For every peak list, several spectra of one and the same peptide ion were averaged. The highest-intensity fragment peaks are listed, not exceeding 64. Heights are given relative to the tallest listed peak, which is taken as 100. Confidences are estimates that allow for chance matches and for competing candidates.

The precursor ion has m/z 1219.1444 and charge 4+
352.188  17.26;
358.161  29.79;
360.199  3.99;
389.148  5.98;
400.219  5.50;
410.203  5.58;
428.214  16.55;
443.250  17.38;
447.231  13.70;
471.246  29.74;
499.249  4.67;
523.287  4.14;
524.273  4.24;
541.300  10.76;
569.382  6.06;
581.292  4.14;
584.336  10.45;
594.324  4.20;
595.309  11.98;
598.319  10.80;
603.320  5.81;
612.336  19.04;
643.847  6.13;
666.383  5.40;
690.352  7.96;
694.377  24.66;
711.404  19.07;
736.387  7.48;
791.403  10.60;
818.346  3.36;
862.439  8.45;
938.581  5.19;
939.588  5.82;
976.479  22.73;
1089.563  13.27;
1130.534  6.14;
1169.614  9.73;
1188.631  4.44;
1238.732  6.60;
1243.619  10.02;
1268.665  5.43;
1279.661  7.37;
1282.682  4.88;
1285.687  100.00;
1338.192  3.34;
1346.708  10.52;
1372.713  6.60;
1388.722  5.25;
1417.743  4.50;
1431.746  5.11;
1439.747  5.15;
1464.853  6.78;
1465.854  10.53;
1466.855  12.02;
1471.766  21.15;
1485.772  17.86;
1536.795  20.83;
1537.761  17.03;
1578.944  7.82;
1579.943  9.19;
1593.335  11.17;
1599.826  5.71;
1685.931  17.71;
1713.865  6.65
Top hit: EANLIAVPGC[Carbamidomethyl]YPTAAQLALKPLIDADLLDLNQWPVINATSGVSGAGR [0.90]
Modified residues: carbamidomethylation on C10
Calculated monoisotopic mass: 4872.5484 Da
Matched intensity: 50%
Backbone bonds with an ion: 17 of 46
Protein match: N-acetyl-gamma-glutamyl-phosphate reductase (argC, P11446)
Species: Escherichia coli
Stretches of unproven order: E1-L4, P8-L30, G41-V42, G44-R47
Explained peaks: 360.199 -> y4, 447.231 -> y5, 603.320 -> y7, 690.352 -> y8, 791.403 -> y9, 862.439 -> y10, 976.479 -> y11, 1089.563 -> y12, 1188.631 -> y13, 1285.687 -> y14, 1471.766 -> y15, 736.387 -> y15(2+), 1599.826 -> y16, 1713.865 -> y17, 428.214 -> b4, 541.300 -> b5, 612.336 -> b6, 711.404 -> b7, 1268.665 -> y14-NH3, 410.203 -> b4-H2O, 523.287 -> b5-H2O, 524.273 -> b5-NH3, 594.324 -> b6-H2O, 595.309 -> b6-NH3, 694.377 -> b7-NH3, 400.219 -> a4, 584.336 -> a6

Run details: Sample: Escherichia coli. For these spectra the fragmentation method was HCD.